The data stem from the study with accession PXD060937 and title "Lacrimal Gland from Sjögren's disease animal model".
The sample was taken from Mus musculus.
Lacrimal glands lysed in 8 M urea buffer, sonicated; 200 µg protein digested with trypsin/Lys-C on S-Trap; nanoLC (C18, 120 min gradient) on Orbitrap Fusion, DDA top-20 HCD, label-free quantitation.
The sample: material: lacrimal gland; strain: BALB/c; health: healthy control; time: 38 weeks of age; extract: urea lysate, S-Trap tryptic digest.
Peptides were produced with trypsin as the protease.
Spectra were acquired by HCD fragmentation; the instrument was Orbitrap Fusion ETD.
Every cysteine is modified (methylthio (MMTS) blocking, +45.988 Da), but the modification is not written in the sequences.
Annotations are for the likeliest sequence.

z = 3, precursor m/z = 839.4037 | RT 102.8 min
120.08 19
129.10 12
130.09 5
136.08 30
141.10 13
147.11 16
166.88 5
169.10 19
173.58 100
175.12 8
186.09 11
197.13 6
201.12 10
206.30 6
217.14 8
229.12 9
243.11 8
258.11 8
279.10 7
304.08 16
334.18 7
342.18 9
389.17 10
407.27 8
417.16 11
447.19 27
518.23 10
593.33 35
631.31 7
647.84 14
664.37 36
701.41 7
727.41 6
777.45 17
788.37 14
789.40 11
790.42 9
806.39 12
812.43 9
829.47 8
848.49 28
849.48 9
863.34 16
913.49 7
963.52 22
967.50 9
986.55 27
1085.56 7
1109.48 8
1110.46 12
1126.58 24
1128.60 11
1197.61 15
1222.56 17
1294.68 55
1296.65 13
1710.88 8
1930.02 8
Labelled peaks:
y1 +K 147.11
y3 +FI 407.27
y5 +GE 593.33
y6 +A 664.37
y7 +L 777.45
y8 +A 848.49
y9 +D 963.52
y10 +Y 1126.58
y11 +A 1197.61
y12 +P 1294.68
y12(2+) 647.84
b2 +GQ 186.09
b3 +G 243.11
b4 +V 342.18
b8 806.39
b12 1222.56
y1-H2O 129.10
y1-NH3 130.09
b8-H2O 788.37
int(PA-CO) 141.10
int(PA) 169.10
int(AGE) 258.11
int(YD) 279.10
int(PGC) 304.08
int(PGCL) 417.16
int(PAYD) 447.19
int(PAYDA) 518.23
int(PAYDAL) 631.31
imm(F) 120.08
imm(Y) 136.08
Matches:
- GQGVYLGMPGCLPAYDALAGEFIK (99%)
Precursor error: -2.3 ppm
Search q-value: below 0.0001
Measured neutral mass: 2515.189 Da
Order taken from the database: G1-Q2, Y5-M8, P9-L12, G20-E21, F22-I23